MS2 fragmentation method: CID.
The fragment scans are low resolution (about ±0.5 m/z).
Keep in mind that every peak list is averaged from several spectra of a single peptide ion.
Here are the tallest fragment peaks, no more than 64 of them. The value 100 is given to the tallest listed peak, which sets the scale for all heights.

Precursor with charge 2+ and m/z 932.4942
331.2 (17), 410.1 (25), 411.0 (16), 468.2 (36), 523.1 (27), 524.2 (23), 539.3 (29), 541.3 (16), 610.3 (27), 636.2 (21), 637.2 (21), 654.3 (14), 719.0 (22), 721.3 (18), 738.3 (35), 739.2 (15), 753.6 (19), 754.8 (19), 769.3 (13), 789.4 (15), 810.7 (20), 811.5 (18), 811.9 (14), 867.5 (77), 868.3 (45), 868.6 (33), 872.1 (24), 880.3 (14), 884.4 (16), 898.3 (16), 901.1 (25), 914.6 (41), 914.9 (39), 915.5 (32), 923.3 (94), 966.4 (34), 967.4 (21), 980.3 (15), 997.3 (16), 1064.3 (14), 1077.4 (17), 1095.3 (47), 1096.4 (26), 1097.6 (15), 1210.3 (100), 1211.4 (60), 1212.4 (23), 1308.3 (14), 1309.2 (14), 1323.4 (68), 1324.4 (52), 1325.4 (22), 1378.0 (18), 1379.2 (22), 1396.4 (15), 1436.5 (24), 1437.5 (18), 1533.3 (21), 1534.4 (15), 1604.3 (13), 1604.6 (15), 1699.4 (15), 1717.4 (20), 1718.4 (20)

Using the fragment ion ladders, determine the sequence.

Precursor record: m/z 932.4942 | charge 2+ | neutral mass 1862.974 Da.

From a start of water plus a proton (19.018), the y ions read from the C-terminal end:
y? 331.2: +312.2 = tentatively R + R
y? 468.2: +137.0 = H
y? 539.3: +71.1 = A
y? 610.3: +71.0 = A
y? 738.3: +128.0 = K/Q
y? 867.5: +129.2 = E
y? 966.4: +98.9 = V
y? 1095.3: +128.9 = E
y? 1210.3: +115.0 = D
y? 1323.4: +113.1 = L/I
y? 1436.5: +113.1 = L/I
How far from the last y ion to MH+? 427.5 = residues left unassigned

The b ladder begins at 1.007 (a proton) and is read from the N-terminus:
b? 541.3: +540.3 = residues left unassigned
b? 654.3: +113.0 = L/I
b? 769.3: +115.0 = D
b? 898.3: +129.0 = E
b? 997.3: +99.0 = V
b? 1396.4: +399.1 = residues left unassigned
b? 1604.6: +208.2 = a gap that fits A + H (order open)
Going from the last b ion to the whole peptide (MH+ minus water): 241.4 = a gap that fits K/Q + L/I (order open)

Joining the ladders at b 1604.6 and y 331.2: 70.8 = A

Reading, N- to C-terminus: <427.5>LLDEVE(K/Q)AAHA<241.4> (unresolved stretches are given as masses). Read L as L or I.

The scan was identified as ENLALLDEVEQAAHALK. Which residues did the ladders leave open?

427.5 = ENLA (calculated 427.207)
241.4 = LK (calculated 241.179)
Total: 1862.974 Da calculated, 1862.974 Da from the precursor.

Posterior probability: 99%
Annotation: y3 331.2 | b4-H2O 410.1 | y4 468.2 | b5-H2O 523.1 | y5 539.3 | b5 541.3 | y6 610.3 | b6-H2O 636.2 | b6 654.3 | y13^2+ 719.0 | y7-NH3 721.3 | y7 738.3 | y7 isotope 739.2 | b7 769.3 | y8 867.5 | b8-H2O 880.3 | b8 898.3 | precursor-H2O^2+ 923.3 | y9 966.4 | y9 isotope 967.4 | b9-NH3 980.3 | b9 997.3 | y10-H2O 1077.4 | y10 1095.3 | y10 isotope 1096.4 | y11 1210.3 | y11 isotope 1211.4 | y12 1323.4 | y12 isotope 1324.4 | b13 1396.4 | y13 1436.5 | y13 isotope 1437.5 | b15 1604.6